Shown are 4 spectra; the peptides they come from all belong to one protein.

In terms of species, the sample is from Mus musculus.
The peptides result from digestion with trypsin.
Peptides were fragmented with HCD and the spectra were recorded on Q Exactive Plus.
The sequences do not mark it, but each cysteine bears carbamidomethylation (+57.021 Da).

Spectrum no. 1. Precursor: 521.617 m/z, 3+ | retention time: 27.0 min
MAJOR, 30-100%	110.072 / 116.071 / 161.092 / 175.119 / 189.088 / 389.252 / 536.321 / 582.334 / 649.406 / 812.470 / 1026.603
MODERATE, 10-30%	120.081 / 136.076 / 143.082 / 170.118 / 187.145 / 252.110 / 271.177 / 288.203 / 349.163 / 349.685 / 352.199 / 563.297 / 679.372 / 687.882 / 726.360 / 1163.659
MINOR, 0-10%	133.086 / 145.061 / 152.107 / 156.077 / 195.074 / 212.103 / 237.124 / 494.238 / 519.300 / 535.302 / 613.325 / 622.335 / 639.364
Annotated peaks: 175.119 is y_1 | 288.203 is y_2 | 389.252 is y_3 | 536.321 is y_4 | 649.406 is y_5 | 812.470 is y_6 | 1026.603 is y_7 | 1163.659 is y_8 | 582.334 is y_8(2+) | 687.882 is y_10(2+) | 189.088 is b_2 | 271.177 is y_2-NH3 | 679.372 is y_10-NH3(2+) | 161.092 is a_2 | 212.103 is int PN | 252.110 is int NH | 349.163 is int PNH | 352.199 is int HK[+86.0368] | 563.297 is int PNHK[+86.0368] | 726.360 is int PNHK[+86.0368]Y | 110.072 is immonium H | 120.081 is immonium F | 136.076 is immonium Y
Hits: {"TSPNHK[+86.0368]YIFTLR": "90%"}

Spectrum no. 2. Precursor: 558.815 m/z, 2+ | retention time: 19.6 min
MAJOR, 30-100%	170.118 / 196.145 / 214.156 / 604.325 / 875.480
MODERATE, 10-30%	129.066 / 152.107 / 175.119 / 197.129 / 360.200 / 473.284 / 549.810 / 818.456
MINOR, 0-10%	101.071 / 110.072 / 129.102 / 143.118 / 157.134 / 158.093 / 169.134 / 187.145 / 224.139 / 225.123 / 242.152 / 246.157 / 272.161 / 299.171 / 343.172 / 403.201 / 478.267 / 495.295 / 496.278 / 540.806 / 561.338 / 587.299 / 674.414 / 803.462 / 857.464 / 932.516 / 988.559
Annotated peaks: 175.119 is y_1 | 246.157 is y_2 | 360.200 is y_3 | 473.284 is y_4 | 604.325 is y_5 | 818.456 is y_6 | 875.480 is y_7 | 988.559 is y_8 | 242.152 is b_2 | 299.171 is b_3 | 158.093 is y_1-NH3 | 343.172 is y_3-NH3 | 587.299 is y_5-NH3 | 224.139 is b_2-H2O | 225.123 is b_2-NH3 | 495.295 is b_4-H2O | 496.278 is b_4-NH3 | 101.071 is a_1 | 214.156 is a_2 | 549.810 is parent-H2O(2+) | 272.161 is int GK[+86.0368] | 403.201 is int GK[+86.0368]M
Hits: {"QIGK[+86.0368]MLNAR": "90%"}

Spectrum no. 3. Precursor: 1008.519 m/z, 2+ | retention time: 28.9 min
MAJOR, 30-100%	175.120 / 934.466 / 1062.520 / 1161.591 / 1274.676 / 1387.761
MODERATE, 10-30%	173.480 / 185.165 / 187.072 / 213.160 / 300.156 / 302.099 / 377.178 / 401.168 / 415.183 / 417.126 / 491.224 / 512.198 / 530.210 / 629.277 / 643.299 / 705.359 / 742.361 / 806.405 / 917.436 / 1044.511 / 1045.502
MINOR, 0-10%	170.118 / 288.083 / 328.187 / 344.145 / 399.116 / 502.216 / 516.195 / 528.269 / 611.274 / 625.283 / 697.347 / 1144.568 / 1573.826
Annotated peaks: 175.120 is y_1 | 377.178 is y_3 | 491.224 is y_4 | 705.359 is y_5 | 806.405 is y_6 | 934.466 is y_7 | 1062.520 is y_8 | 1161.591 is y_9 | 1274.676 is y_10 | 1387.761 is y_11 | 1573.826 is y_13 | 213.160 is b_2 | 328.187 is b_3 | 629.277 is b_6 | 742.361 is b_7 | 917.436 is y_7-NH3 | 1044.511 is y_8-H2O | 1045.502 is y_8-NH3 | 1144.568 is y_9-NH3 | 611.274 is b_6-H2O | 185.165 is a_2 | 187.072 is int GE | 288.083 is int DDG | 300.156 is int GEL | 302.099 is int DGE | 344.145 is int LDD | 401.168 is int LDDG | 415.183 is int DGEL | 417.126 is int DDGE
Hits: {"VLDDGELLVQQTK[+86.0368]NSDR": "90%"}

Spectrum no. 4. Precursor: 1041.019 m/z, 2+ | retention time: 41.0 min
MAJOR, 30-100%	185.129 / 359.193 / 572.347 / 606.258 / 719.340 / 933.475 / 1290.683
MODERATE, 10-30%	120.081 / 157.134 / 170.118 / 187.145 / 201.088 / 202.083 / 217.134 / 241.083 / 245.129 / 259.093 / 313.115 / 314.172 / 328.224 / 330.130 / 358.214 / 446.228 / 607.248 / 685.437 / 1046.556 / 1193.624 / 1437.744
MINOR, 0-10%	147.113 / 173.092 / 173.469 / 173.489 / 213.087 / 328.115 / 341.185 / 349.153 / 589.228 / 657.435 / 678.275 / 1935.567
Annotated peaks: 147.113 is y_1 | 359.193 is y_3 | 446.228 is y_4 | 606.258 is y_5 | 719.340 is y_6 | 933.475 is y_7 | 1046.556 is y_8 | 1193.624 is y_9 | 1290.683 is y_10 | 1437.744 is y_11 | 185.129 is b_2 | 314.172 is b_3 | 341.185 is y_3-H2O | 589.228 is y_5-NH3 | 157.134 is a_2 | 173.092 is int AE-CO | 201.088 is int AE | 202.083 is int SN | 213.087 is int PD | 217.134 is int FP-CO | 241.083 is int EE-H2O | 245.129 is int FP | 259.093 is int EE | 328.224 is int IK[+86.0368] | 330.130 is int AEE | 349.153 is int SNF | 358.214 is int PFI | 572.347 is int PFIK[+86.0368] | 120.081 is immonium F
Hits: {"IAEESNFPFIK[+86.0368]ICSPDK": "90%"}

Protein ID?
Vesicle-fusing ATPase (Nsf, P46460).

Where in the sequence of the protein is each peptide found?
TSPNHKYIFTLR (39-50), QIGKMLNAR (272-280), VLDDGELLVQQTKNSDR (517-533), IAEESNFPFIKICSPDK (556-572).

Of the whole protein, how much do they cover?
7% of the protein: 55 of 744 residues.